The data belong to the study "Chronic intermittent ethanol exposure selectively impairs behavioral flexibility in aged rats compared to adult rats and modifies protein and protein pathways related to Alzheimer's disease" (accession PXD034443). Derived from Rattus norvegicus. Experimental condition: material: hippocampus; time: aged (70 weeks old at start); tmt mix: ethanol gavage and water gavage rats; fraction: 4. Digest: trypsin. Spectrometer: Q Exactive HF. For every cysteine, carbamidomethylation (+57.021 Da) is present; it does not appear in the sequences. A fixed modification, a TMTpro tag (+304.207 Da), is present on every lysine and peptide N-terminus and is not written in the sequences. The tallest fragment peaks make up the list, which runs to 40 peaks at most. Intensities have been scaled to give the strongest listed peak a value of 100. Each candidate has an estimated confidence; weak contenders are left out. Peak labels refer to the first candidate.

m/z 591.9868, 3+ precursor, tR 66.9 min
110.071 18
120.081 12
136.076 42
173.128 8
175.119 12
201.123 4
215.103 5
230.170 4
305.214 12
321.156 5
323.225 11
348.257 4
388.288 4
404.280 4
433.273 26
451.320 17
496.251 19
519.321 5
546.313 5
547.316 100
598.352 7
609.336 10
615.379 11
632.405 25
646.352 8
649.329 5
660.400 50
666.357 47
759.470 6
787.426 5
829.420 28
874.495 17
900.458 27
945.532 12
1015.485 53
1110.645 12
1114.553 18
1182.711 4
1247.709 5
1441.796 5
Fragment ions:
y1 +R: 175.12
y4 +GTY: 496.25
y5 +I: 609.34
y6 +G: 666.36
y7 +Y: 829.42
y8 +A: 900.46
y9 +D: 1015.49
y10 +V: 1114.55
b1 +Q: 433.27
b2 +N: 547.32
b3 +I: 660.40
b4 +V: 759.47
b5 +D: 874.50
b6 +A: 945.53
y2-NH3: 321.16
y6-NH3: 649.33
a2: 519.32
a3: 632.41
int VD: 215.10
imm(Y): 136.08
intact tag: 305.21
Candidates:
#1 QNIVDAYGIGTYR [0.99]
Chemical formula: C73[13C]7H125N19[15N]2O24
Calculated mass: 1772.9382 Da
Share of listed intensity explained: 78%
Bond coverage: 10 of 12
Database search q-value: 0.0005
Protein's organism: Rattus norvegicus
Observed mass: 1772.939 Da
Peptide ends: one end was not made by the enzyme
Order not shown by the fragments: G10-Y12